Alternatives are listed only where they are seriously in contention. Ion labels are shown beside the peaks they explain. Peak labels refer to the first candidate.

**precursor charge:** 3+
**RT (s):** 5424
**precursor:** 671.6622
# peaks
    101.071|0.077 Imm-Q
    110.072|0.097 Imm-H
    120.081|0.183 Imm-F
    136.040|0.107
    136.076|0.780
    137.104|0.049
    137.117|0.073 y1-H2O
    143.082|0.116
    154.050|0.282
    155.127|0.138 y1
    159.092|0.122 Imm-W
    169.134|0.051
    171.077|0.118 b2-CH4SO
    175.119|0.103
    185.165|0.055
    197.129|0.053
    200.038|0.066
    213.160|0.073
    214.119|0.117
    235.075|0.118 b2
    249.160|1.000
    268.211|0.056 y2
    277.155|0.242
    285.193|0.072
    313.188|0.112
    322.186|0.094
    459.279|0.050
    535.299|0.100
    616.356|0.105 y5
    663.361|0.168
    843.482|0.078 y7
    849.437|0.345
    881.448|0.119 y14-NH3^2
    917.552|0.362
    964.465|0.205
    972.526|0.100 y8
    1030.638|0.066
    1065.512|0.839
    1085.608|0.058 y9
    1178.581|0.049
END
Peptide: SM[+15.9949]QNWHQLENLSNFIK[+8.0142] 90%
Modifications: oxidation on M2 and a heavy SILAC label on K16
Monoisotopic mass: 2011.9665 Da
Error: -0.9 ppm
Matched intensity: 21%
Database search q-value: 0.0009
Organism: Homo sapiens
Order taken from the database: S1-M2, Q3-Q7, N10-L11, S12-F14

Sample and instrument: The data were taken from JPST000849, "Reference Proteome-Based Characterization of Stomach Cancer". Sample origin: Homo sapiens. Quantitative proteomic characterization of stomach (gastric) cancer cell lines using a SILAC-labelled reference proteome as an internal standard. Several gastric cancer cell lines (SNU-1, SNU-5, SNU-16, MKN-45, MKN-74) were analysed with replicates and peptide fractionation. The sample was digested using trypsin. The fragmentation method was HCD, and the measurements were made on Q Exactive.